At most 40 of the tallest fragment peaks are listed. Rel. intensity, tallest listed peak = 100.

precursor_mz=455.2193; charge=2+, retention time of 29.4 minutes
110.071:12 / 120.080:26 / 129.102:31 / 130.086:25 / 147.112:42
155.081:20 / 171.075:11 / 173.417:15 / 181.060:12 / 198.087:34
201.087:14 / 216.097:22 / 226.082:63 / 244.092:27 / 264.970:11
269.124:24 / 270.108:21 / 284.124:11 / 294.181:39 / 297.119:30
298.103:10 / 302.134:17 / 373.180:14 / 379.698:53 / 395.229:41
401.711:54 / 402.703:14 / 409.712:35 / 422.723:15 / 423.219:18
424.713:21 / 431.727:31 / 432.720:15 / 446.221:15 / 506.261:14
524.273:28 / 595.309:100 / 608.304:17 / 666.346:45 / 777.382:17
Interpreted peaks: {"147.112": "y1 +K", "294.181": "y2 +F", "395.229": "y3 +T", "524.273": "y4 +E", "595.309": "y5 +A", "666.346": "y6 +A", "244.092": "b2 +(+27.99)-NT", "129.102": "y1-H2O", "130.086": "y1-NH3", "506.261": "y4-H2O", "226.082": "b2-H2O", "297.119": "b3-H2O", "298.103": "b3-NH3", "216.097": "a2", "446.221": "p-H2O^2+", "201.087": "internal AE", "284.124": "internal AET-H2O", "302.134": "internal AET", "120.080": "immonium F"}
Proposed sequence: (+27.99)-NTAAETFK (prob. 0.85) / NT(+27.99)AAETFK (prob. 0.05)
Positional isomers that this scan does not fully resolve.
Molecular formula: C39H60N10O15; Mass error: +0.1 ppm; Matched intensity: 56%; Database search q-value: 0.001; Measured neutral mass: 908.424 Da; Residues the ladder does not order: N1-T2

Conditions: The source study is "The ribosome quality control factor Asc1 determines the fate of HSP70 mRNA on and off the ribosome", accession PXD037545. The sample under study is from Saccharomyces cerevisiae. The sample: strain: BY4741; material: cell lysate; genotype: Asc1-3xFLAG tagged; treatment: heat shock 42°C; time: 1 h; medium: YPD; extract: anti-FLAG immunoprecipitation. Proteins were proteolysed with trypsin. The instrument in this experiment was Orbitrap Fusion.